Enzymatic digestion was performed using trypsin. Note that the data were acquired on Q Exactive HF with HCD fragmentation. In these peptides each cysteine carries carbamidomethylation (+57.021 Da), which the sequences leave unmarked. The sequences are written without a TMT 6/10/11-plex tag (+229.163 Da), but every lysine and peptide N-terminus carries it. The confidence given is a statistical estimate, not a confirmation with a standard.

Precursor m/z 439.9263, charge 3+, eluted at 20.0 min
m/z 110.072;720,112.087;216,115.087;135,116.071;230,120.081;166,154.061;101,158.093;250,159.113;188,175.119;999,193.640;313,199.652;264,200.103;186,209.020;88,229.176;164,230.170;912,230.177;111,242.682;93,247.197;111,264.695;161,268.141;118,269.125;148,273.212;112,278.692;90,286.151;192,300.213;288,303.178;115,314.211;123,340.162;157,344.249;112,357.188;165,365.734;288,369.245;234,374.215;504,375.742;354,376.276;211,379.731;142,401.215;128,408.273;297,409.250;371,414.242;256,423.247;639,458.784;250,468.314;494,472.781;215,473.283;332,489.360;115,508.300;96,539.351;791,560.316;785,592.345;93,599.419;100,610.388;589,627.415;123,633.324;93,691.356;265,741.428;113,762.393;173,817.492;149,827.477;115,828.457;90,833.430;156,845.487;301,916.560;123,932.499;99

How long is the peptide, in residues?
It contains 10 residues.

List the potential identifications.
RVAAMSVAQR (confident)

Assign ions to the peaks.
112.087 [immonium R-NH3]; 158.093 [y1-NH3+]; 175.119 [y1+]; 193.640 [b1++]; 200.103 [AQ internal]; 230.170 [intact tag]; 278.692 [b3++]; 286.151 [y2-NH3+]; 303.178 [y2+]; 314.211 [b4++]; 357.188 [y3-NH3+]; 374.215 [y3+]; 379.731 [b5++]; 414.242 [b6-H2O++]; 423.247 [b6++]; 468.314 [b2-NH3+]; 472.781 [b7++]; 473.283 [y4+]; 508.300 [b8++]; 539.351 [b3-NH3+]; 560.316 [y5+]; 599.419 [a4+]; 610.388 [b4-NH3+]; 627.415 [b4+]; 691.356 [y6+]; 741.428 [b5-NH3+]; 762.393 [y7+]; 817.492 [a6+]; 827.477 [b6-H2O+]; 828.457 [b6-NH3+]; 833.430 [y8+]; 845.487 [b6+]; 932.499 [y9+]

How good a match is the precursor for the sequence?
The error is +1.6 ppm relative to the theoretical m/z of 439.9256.